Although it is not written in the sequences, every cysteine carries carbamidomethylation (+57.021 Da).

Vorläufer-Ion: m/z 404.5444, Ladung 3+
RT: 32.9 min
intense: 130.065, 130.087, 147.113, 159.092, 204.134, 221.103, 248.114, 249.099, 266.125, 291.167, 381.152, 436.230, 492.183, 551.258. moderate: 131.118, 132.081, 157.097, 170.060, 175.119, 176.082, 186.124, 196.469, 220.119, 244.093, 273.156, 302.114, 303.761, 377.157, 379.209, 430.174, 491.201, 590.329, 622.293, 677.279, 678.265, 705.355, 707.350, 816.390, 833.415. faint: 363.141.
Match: IQHQDWLSGK [0.99]
Formula: C54H82N16O16 | Calculated monoisotopic mass: 1210.6095 Da | Backbone bonds with an ion: 6 of 9
Fragment ions: 291.17 y3, 159.09 immonium W, 204.13 y2, 130.09 y1-NH3, 147.11 y1, 266.13 int(QH), 381.15 int(HQD), 186.12 y2-H2O, 622.29 b5, 590.33 y5, 379.21 b3, 816.39 y7-NH3, 430.17 int(QDW), 302.11 int(DW), 833.42 y7, 244.09 int(QD), 273.16 y3-H2O, 705.36 y6

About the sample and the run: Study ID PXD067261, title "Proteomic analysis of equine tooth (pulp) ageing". The sample is from Equus caballus. Recorded for this sample: material: dental pulp of cheek tooth; extract: guanidine hydrochloride extract. The peptides come from proteins digested with trypsin. Instrument: Q Exactive HF.